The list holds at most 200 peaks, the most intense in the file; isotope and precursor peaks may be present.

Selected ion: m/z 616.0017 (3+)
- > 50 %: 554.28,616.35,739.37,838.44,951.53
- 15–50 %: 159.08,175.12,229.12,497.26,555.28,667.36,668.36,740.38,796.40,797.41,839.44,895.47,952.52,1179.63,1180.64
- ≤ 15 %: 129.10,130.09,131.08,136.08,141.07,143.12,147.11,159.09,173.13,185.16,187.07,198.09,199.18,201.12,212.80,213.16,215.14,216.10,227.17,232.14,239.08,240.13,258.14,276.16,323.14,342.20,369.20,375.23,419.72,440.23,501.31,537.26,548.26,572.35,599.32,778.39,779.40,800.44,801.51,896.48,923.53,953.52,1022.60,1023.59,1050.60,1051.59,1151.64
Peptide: DAARPLDVLVELGGAHGR
Confidence: high, 99%
Mods: none
Monoisotopic mass: 1844.9857 Da
Precursor mass error: -1.3 ppm
Neutral mass: 1844.983 Da
Ion assignments: 159.08 (a2+) | 175.12 (y1+) | 185.16 (int(VL-CO)) | 187.07 (b2+) | 201.12 (int(LD-CO)) | 213.16 (int(VL)) | 229.12 (int(LD)) | 232.14 (y2+) | 342.20 (int(LVE)) | 369.20 (y3+) | 419.72 (b8++) | 440.23 (y4+) | 497.26 (y5+) | 537.26 (y6-NH3+) | 554.28 (y6+) | 555.28 (y6+ M+1) | 667.36 (y7+) | 668.36 (y7+ M+1) | 739.37 (b7+) | 740.38 (b7+ M+1) | 778.39 (y8-H2O+) | 779.40 (y8-H2O+ M+1) | 796.40 (y8+) | 797.41 (y8+ M+1) | 838.44 (b8+) | 839.44 (b8+ M+1) | 895.47 (y9+) | 896.48 (y9+ M+1) | 923.53 (a9+) | 951.53 (b9+) | 952.52 (b9+ M+1) | 1022.60 (a10+) | 1023.59 (a10+ M+1) | 1050.60 (b10+) | 1051.59 (b10+ M+1) | 1151.64 (a11+) | 1179.63 (b11+) | 1180.64 (b11+ M+1)

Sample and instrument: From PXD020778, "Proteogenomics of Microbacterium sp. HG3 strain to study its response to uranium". Source organism: Microbacterium sp. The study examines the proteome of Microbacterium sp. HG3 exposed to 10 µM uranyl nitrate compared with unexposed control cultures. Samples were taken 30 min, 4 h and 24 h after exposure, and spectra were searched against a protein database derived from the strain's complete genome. The sample: strain: HG3. Protein digestion was performed with trypsin. Instrument of acquisition: Q Exactive HF.